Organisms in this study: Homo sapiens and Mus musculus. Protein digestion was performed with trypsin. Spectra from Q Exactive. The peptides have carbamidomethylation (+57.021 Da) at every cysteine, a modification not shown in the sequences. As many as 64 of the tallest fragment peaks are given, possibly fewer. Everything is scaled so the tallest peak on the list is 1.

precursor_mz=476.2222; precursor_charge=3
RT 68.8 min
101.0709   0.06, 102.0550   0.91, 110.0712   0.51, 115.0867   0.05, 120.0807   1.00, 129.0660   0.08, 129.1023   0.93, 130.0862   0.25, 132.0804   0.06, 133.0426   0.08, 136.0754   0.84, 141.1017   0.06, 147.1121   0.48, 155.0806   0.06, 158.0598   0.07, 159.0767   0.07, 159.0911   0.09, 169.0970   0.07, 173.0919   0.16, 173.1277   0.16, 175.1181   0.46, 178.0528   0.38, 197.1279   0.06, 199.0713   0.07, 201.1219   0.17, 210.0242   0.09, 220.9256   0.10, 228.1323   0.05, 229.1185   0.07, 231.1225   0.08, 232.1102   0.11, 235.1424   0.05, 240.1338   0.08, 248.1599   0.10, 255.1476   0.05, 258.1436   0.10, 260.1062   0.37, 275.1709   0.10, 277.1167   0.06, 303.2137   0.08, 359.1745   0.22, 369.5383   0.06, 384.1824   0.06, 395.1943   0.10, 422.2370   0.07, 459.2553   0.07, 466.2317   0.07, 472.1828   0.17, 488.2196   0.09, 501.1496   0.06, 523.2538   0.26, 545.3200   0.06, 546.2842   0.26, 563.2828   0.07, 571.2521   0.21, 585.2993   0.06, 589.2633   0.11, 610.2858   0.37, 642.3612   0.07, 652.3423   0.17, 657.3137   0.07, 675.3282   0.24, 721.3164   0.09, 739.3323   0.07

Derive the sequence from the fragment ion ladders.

Neutral mass 1425.645 Da (precursor m/z 476.2222, 3+).

y series from the C-terminal end, starting value H2O + H+ (19.018):
y1 147.1121: +128.0943 = K
y2 248.1599: +101.0478 = T
y3 395.1943: +147.0344 = M(+15.99)
y4 466.2317: +71.0374 = A
y5 523.2538: +57.0221 = G
y6 610.2858: +87.0320 = S
y7 739.3323: +129.0465 = E
Remaining mass between the last y ion and MH+: 687.32 = a gap of unknown composition

b series (read from the N-terminus; start 1.007, a proton):
b2 260.1062: +259.0989 = a gap that fits C(+57.02) + V, or M + Q (order open)
b3 359.1745: +99.0683 = V
b4 488.2196: +129.0451 = E
b5 589.2633: +101.0437 = T

Between the cleavages of b 589.2633 and y 739.3323, by the precursor mass: 99.06 = V

Putting the steps together: {259.0989}VETVESGAM[Oxidation]TK. This is not a full sequence.

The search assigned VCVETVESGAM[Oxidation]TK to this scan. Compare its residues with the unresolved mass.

The gap of 259.0989 is VC[Carbamidomethyl], calculated 259.099.
The peptide's calculated mass is 1425.648 Da.

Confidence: 0.99
Fragment matches: 147.1121 y1, 248.1599 y2, 395.1943 y3, 466.2317 y4, 523.2538 y5, 610.2858 y6, 739.3323 y7, 260.1062 b2, 359.1745 b3, 488.2196 b4, 589.2633 b5, 129.1023 y1-H2O, 130.0862 y1-NH3, 459.2553 y5-CH4SO, 546.2842 y6-CH4SO, 675.3282 y7-CH4SO, 721.3164 y7-H2O, 571.2521 b5-H2O, 232.1102 a2, 102.0550 imm. E, 133.0426 imm. C(cam)